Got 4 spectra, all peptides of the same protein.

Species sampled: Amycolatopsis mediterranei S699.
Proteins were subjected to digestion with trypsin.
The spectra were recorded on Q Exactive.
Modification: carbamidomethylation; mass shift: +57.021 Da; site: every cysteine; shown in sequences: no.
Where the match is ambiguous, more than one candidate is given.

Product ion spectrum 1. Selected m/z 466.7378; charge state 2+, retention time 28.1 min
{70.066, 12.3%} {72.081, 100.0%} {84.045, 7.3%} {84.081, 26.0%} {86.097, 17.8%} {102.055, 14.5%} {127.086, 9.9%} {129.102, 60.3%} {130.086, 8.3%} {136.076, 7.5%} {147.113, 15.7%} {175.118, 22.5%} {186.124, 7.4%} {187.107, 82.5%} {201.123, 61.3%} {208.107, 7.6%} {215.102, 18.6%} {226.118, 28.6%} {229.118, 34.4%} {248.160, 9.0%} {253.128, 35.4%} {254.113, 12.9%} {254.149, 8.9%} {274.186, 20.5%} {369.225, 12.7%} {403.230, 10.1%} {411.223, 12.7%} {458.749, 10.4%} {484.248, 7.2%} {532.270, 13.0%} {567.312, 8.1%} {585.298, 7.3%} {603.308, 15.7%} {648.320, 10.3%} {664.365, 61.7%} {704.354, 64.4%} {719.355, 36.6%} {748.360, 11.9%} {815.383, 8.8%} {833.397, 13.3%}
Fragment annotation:
y1: 175.118
y2: 274.186
y3: 403.230
y4: 532.270
y5: 603.308
y6: 704.354
y7: 833.397
b2: 229.118
y5-H2O: 585.298
y7-H2O: 815.383
a2: 201.123
V immonium: 72.081
E-H2O immonium: 84.045
E immonium: 102.055
Assignment: VETAEEVR
Match confidence: 99%
Alternatives: none

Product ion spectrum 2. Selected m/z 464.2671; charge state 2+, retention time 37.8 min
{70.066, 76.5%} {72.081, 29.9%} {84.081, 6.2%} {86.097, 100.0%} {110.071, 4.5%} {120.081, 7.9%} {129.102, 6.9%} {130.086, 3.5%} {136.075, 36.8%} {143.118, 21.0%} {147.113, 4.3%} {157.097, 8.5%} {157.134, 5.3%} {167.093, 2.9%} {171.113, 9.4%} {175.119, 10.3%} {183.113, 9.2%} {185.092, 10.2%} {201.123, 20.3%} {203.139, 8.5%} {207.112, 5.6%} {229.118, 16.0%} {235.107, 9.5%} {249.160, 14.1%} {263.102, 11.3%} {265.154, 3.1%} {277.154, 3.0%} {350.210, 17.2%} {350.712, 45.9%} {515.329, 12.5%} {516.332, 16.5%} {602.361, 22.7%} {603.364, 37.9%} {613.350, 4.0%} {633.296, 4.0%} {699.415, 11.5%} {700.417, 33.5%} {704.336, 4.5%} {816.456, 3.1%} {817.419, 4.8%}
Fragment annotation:
y1: 175.119
y5: 515.329
y6: 602.361
y7: 699.415
y7(2+): 350.210
b2: 229.118
a2: 201.123
internal-GL-CO: 143.118
internal-PS-CO: 157.097
internal-GL: 171.113
internal-PS: 185.092
P immonium: 70.066
L/I immonium: 86.097
Assignment: LDPSGGLLR
Match confidence: 99%
Alternatives: none

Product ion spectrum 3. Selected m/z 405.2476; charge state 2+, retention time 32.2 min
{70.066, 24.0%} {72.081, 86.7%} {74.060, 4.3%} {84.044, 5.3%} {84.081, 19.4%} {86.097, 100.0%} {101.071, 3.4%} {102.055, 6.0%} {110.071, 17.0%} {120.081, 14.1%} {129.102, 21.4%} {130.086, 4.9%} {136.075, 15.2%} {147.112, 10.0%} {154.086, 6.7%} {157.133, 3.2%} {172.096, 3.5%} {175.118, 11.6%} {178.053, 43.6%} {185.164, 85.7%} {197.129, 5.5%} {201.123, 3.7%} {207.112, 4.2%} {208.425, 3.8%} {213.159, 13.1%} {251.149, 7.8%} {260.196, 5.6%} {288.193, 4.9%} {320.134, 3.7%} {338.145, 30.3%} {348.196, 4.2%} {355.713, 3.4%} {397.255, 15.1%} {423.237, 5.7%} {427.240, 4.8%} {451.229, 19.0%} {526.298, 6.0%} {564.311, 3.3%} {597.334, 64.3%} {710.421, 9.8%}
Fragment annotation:
y1: 147.112
y2: 260.196
y3: 397.255
y4: 526.298
y5: 597.334
y6: 710.421
y6(2+): 355.713
b2: 213.159
y1-H2O: 129.102
y1-NH3: 130.086
a2: 185.164
internal-HL: 251.149
internal-AEH-H2O: 320.134
internal-AEH: 338.145
internal-IAEH: 451.229
V immonium: 72.081
E-H2O immonium: 84.044
K-NH3 immonium: 84.081
L/I immonium: 86.097
E immonium: 102.055
H immonium: 110.071
Assignment: VIAEHLK
Match confidence: 99%
Alternatives: none

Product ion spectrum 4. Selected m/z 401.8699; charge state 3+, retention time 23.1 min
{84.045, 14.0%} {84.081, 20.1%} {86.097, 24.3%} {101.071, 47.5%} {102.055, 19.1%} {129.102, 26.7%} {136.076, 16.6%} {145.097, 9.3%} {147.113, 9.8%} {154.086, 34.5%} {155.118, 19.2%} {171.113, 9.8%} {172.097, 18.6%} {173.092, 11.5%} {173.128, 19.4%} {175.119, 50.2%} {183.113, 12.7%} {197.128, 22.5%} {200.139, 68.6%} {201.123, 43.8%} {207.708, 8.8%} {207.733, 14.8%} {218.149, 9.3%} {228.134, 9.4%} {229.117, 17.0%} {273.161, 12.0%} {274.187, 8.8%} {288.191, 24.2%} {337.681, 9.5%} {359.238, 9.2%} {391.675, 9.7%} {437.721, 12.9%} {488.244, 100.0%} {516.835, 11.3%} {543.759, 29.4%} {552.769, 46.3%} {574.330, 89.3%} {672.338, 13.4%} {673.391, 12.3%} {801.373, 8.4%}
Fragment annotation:
y1: 175.119
y4(2+): 273.161
y5(2+): 337.681
y7(2+): 437.721
y8(2+): 488.244
y9(2+): 552.769
b2: 229.117
y9-H2O(2+): 543.759
a2: 201.123
E-H2O immonium: 84.045
E immonium: 102.055
Assignment: VETAEEVRDR
Match confidence: 99%
Alternatives: none

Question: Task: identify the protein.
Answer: 5-methyltetrahydropteroyltriglutamate-homocysteine S-methyltransferase (RAM_26780, A0A9R0P042).

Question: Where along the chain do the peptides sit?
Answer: LDPSGGLLR (187-195), VIAEHLK (267-273), VETAEEVR (290-297), VETAEEVRDR (290-299).

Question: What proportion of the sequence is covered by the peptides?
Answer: Sequence coverage is 7% (26 of 353 residues).